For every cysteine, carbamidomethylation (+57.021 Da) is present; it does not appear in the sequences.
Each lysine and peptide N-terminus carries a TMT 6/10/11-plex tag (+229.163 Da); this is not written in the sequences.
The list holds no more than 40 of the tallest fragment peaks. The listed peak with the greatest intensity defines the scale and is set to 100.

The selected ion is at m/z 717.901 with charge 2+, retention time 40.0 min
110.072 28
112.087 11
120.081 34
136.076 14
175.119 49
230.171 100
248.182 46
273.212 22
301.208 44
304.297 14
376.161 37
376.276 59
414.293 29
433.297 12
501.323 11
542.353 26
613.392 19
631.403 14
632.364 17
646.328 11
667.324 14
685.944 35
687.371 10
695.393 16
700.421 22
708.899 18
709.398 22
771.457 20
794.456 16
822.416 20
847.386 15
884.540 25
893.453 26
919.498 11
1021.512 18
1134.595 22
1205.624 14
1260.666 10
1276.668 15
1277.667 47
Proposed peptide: ALQASALSAW[Dioxidation]R (0.90)
Formula: C60[13C]4H104N17[15N]O19; Matched intensity: 56%; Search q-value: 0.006; Protein's organism: Rattus norvegicus; Observed mass: 1433.787 Da; Order not fixed by the main ion series: S8-W10
Fragment annotation:
imm. R-NH3: 112.087
y1+: 175.119
whole tag: 230.171
a1+: 273.212
b1+: 301.208
y2-NH3+: 376.161
b2+: 414.293
b3+: 542.353
b4+: 613.392
y5-H2O+: 646.328
b5+: 700.421
p-H2O++: 708.899
p-NH3++: 709.398
b6+: 771.457
y7+: 822.416
b7+: 884.540
y8+: 893.453
y9+: 1021.512
y10+: 1134.595
b10+: 1260.666

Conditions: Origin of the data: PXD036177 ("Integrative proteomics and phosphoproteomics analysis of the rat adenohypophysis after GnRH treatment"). Sample origin: Rattus norvegicus. Experimental condition: material: adenohypophysis; multiplexed conditions: negative control and GnRH (gonadorelin) treated. Enzyme: trypsin. Measured on Q Exactive HF (HCD).